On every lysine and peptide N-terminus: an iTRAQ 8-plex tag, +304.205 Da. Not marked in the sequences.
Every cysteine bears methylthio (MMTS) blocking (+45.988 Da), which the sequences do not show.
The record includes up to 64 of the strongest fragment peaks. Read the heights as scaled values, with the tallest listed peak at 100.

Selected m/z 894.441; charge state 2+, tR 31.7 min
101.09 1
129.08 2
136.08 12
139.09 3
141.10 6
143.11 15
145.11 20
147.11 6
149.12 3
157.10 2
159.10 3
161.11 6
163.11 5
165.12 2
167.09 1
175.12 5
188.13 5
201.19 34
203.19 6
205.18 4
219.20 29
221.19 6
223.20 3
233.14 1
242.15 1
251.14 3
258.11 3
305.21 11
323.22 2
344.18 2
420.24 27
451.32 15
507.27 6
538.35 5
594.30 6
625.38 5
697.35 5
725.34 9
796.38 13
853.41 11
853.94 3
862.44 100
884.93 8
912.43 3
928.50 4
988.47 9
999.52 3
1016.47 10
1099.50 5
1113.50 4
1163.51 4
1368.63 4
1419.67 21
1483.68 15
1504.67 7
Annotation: 451.32 y1, 538.35 y2, 625.38 y3, 1368.63 y10, 420.24 b1, 507.27 b2, 594.30 b3, 725.34 b4, 796.38 b5, 853.41 b6, 1016.47 b7, 1163.51 b8, 928.50 y6-CH4SO, 1099.50 b8-CH4SO, 697.35 a4, 988.47 a7, 862.44 p-CH4SO++, 136.08 Imm-Y, 305.21 intact tag
First choice: DSSMAGYM[Oxidation]SSK
Assignment confidence: 0.99
Molecular formula: C60[13C]14H122N18[15N]2O26S2; Cleavages seen: 10 of 10; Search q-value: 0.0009; Measured neutral mass: 1786.867 Da; Order not fixed by the main ion series: none

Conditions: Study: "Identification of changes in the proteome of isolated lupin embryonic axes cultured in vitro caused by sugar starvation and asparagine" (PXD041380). The study's record names Lupinus albus and Lupinus mutabilis. Axes ground in liquid nitrogen, Tris buffer extraction, TCA/acetone precipitation, FASP digestion, iTRAQ 8plex labelling, pooled, high-pH reversed-phase fractionation (25 fractions), LC-MS/MS on Q Exactive. Sample details: material: embryonic axes; time: 96 h in vitro culture; medium: Heller medium. The proteins were cleaved with trypsin. Instrument used: Q Exactive.